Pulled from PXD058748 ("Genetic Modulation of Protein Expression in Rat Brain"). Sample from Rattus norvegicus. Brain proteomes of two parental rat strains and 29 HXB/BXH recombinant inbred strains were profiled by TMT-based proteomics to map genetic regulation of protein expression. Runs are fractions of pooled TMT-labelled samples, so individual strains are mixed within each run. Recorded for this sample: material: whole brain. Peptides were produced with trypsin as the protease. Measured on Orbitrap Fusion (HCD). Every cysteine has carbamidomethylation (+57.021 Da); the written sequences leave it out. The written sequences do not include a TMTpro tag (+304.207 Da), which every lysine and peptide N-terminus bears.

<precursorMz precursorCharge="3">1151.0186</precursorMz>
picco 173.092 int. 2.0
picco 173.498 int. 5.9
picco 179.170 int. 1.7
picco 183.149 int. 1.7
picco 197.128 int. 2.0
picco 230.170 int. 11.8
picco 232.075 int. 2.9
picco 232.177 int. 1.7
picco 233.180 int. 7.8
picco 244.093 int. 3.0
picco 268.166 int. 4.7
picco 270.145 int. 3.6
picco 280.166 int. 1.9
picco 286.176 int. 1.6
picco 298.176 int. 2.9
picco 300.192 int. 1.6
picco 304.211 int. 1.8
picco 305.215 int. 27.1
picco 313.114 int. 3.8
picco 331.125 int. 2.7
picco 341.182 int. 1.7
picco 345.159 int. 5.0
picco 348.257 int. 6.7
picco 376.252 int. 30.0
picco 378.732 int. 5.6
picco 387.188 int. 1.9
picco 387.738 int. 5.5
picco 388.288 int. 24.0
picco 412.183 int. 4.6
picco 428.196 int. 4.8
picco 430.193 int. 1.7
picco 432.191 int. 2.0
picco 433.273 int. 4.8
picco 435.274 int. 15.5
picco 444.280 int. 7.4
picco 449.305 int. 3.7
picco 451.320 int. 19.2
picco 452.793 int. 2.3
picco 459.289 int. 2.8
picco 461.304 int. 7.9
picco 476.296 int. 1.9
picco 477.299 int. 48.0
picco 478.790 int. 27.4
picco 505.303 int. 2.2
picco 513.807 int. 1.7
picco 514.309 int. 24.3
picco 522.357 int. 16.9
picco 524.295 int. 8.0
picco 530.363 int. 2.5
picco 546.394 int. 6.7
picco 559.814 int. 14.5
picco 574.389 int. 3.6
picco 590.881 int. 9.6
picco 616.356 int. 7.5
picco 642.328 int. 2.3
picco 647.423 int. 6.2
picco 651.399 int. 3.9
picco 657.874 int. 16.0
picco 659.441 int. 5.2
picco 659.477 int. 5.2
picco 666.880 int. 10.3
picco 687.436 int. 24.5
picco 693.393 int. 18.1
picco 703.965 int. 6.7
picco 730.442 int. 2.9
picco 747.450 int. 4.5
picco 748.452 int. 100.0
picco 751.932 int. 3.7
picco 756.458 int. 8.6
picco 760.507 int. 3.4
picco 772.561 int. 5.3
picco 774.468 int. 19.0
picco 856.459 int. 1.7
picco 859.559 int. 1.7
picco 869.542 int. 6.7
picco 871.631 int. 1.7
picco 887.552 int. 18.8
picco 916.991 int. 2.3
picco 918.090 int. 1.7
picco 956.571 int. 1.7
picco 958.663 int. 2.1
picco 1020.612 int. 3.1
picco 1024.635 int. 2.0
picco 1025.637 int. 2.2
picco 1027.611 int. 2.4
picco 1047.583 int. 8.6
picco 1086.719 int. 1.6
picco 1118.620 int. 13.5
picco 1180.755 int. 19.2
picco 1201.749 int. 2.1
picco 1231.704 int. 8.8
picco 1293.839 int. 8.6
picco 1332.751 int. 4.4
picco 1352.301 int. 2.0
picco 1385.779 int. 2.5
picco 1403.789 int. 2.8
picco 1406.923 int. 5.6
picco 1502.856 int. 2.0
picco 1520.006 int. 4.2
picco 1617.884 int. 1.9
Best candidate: ATPLSLCALTAVDQSVLLLKPEAK
Confidence in the match: almost certain
Alternatives: n/a
Calculated mass: 3450.0353 Da
Error: -0.4 ppm
Bond coverage: 20 of 23
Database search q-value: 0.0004
Neutral mass: 3450.034 Da
Fragment matches: y4 = 748.452, b2 = 477.299, b1 = 376.252, cleaved tag = 305.215, b4 = 687.436, y5 = 1180.755, y1 = 451.320, b5 = 774.468, b6 = 887.552, y2 = 522.357, b8 = 1118.620, y5²⁺ = 590.881, b9 = 1231.704, b5-H2O = 756.458, b7 = 1047.583, y6 = 1293.839, a1 = 348.257, b6-H2O = 869.542, y7²⁺ = 703.965, int. LK = 546.394, y6²⁺ = 647.423, y7 = 1406.923, int. LLLK = 772.561, a4 = 659.441, int. LLK = 659.477, int. LCA = 345.159, int. ALT-H2O = 268.166, b10 = 1332.751, y8 = 1520.006, y3 = 651.399, int. DQS-H2O = 313.114, a2 = 449.305, y8²⁺ = 760.507, int. DQ = 244.093, y4-H2O = 730.442, int. PLS = 298.176, int. CA = 232.075, b2-H2O = 459.289, b11 = 1403.789, int. DQS = 331.125, b11-H2O = 1385.779, int. KP = 530.363, int. PLSLCA = 642.328, b12 = 1502.856, int. SLCA = 432.191, y13²⁺ = 1024.635, int. TA = 173.092, b20²⁺ = 1352.301, int. PLS-H2O = 280.166, b13 = 1617.884, int. TAVD = 387.188, a6 = 859.559, int. VDQS = 430.193, int. ALT = 286.176, int. SVL = 300.192